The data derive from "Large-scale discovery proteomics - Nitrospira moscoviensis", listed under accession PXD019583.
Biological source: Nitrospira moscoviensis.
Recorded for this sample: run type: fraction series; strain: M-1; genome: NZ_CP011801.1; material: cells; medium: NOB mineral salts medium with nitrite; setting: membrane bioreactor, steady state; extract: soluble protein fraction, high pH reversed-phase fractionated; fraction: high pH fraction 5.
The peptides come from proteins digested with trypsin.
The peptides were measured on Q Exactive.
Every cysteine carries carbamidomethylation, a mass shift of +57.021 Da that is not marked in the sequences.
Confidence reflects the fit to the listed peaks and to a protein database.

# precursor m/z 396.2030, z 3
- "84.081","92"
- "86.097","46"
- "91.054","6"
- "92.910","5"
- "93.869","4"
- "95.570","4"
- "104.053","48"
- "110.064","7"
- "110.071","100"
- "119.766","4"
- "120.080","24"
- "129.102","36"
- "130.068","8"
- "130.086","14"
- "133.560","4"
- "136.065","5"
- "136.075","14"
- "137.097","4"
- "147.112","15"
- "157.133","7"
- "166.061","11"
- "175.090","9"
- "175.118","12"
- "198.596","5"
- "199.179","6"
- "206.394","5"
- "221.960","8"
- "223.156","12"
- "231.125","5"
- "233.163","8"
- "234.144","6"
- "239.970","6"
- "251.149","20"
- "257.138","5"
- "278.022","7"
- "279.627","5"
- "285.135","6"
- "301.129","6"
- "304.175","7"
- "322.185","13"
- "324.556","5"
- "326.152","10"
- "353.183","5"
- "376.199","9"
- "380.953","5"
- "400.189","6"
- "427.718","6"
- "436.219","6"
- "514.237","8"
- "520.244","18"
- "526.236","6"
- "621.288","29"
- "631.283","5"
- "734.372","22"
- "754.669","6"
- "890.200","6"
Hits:
  MAIHLTSGSNR [0.99]
Modifications: none | Chemical formula: C48H83N17O16S | Calculated mass: 1185.5924 Da | Mass error: -4.4 ppm | Explained intensity: 40% | Cleavages seen: 5 of 10 | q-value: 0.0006 | Measured neutral mass: 1185.587 Da | Residues whose order the peaks leave open: M1-I3, S7-N10
Peak annotations: {"imm(L/I)": 86.097, "imm(M)": 104.053, "imm(H)": 110.071, "a(2)": 175.090, "y(1)": 175.118, "internal-AIH": 322.185, "y(8)^2": 436.219, "y(5)": 520.244, "y(6)": 621.288, "y(7)": 734.372}